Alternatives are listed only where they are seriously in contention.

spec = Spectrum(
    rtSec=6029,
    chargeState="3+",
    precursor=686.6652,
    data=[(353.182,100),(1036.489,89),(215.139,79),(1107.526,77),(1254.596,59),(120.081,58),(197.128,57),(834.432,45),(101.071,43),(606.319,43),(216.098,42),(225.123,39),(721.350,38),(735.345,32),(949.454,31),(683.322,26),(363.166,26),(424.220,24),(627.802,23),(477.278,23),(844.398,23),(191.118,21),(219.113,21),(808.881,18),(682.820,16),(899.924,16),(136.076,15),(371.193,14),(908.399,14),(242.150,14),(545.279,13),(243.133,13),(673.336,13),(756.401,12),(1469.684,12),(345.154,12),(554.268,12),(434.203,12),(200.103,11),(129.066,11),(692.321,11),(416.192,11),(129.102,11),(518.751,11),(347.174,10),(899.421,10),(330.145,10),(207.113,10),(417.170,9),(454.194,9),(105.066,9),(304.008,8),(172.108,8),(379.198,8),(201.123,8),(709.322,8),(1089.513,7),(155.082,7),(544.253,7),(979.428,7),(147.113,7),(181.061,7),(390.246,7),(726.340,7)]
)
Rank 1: ELQAFSQFASDLDESSRK (prob. 0.99)
Mods: none
Molecular formula: C88H136N24O33
Calculated mass: 2056.9702 Da
Explained intensity: 82%
Cleavages seen: 14 of 17
From protein: ATP synthase subunit alpha (atpA, A0AAI8MN17)
Residues the ladder does not order: E1-L2, S6-Q7, S16-R17
Ions assigned: 147.113 [y1 +K], 390.246 [y3 +SR], 477.278 [y4 +S], 606.319 [y5 +E], 721.350 [y6 +D], 834.432 [y7 +L], 949.454 [y8 +D], 1036.489 [y9 +S], 518.751 [y9^2+], 1107.526 [y10 +A], 554.268 [y10^2+], 1254.596 [y11 +F], 627.802 [y11^2+], 1469.684 [y13 +SQ], 735.345 [y13^2+], 808.881 [y14^2+ +F], 844.398 [y15^2+ +A], 243.133 [b2 +EL], 371.193 [b3 +Q], 129.102 [y1-H2O], 1089.513 [y10-H2O], 682.820 [y12-H2O^2+], 683.322 [y12-NH3^2+], 726.340 [y13-H2O^2+], 899.421 [y16-H2O^2+], 899.924 [y16-NH3^2+], 225.123 [b2-H2O], 353.182 [b3-H2O], 424.220 [b4-H2O], 215.139 [a2], 172.108 [internal QA-CO], 191.118 [internal AF-CO], 200.103 [internal QA], 216.098 [internal SQ], 219.113 [internal AF], 242.150 [internal LQ], 345.154 [internal FSQ-H2O], 347.174 [internal QAF], 363.166 [internal FSQ], 434.203 [internal QAFS], 101.071 [Q immonium], 120.081 [F immonium]

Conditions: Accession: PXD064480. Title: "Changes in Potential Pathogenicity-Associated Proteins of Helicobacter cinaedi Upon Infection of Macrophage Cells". Source organism: Helicobacter cinaedi CCUG 18818 = ATCC BAA-847. The protein sample was treated with trypsin for digestion. Instrument: Q Exactive HF.